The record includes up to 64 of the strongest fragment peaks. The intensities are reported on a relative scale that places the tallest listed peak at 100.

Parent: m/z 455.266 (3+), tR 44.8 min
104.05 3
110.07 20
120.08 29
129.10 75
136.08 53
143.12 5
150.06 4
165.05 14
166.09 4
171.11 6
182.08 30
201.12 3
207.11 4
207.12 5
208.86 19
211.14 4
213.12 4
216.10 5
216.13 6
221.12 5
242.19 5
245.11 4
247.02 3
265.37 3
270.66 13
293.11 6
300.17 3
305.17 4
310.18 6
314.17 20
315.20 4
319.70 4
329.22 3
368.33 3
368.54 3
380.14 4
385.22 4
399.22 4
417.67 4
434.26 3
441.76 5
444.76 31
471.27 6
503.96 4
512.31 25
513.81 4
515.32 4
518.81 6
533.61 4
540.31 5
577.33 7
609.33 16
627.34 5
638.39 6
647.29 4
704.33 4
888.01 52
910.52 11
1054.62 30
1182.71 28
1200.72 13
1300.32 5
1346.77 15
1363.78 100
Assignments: 182.08: y1 +Y, 310.18: y2 +K, 638.39: y5 +SKL, 319.70: y5++, 221.12: b3++ +HRF, 540.31: b4 +V, 270.66: b4++, 627.34: b5 +S, 314.17: b5++, 471.27: b8++ +VSK, 1054.62: b9 +L, 1182.71: b10 +K, 609.33: b5-H2O, 305.17: b5-H2O++, 518.81: b9-H2O++, 512.31: a4, 1363.78: p, 315.20: internal-VSK, 329.22: internal-SKL, 110.07: imm(H), 120.08: imm(F), 136.08: imm(Y)
Best hit: HRFVSVSKLKY (prob. 99%)
Formula: C64H102N18O15
Calculated mass: 1362.7772 Da
Source protein: Protein YIF1A (YIF1A, O95070)
Organism: Homo sapiens
Measured neutral mass: 1362.776 Da
Stretches of unproven order: H1-F3, S7-K8

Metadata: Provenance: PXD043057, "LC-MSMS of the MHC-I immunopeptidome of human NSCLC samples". The sample derives from Homo sapiens. Sample conditions: material: lung tumor tissue; clinical group: non-small cell lung carcinoma; extract: MHC class I immunoprecipitation (W6/32), eluted peptides. Sample preparation did not include digestion with a protease. The mass spectrometer was orbitrap.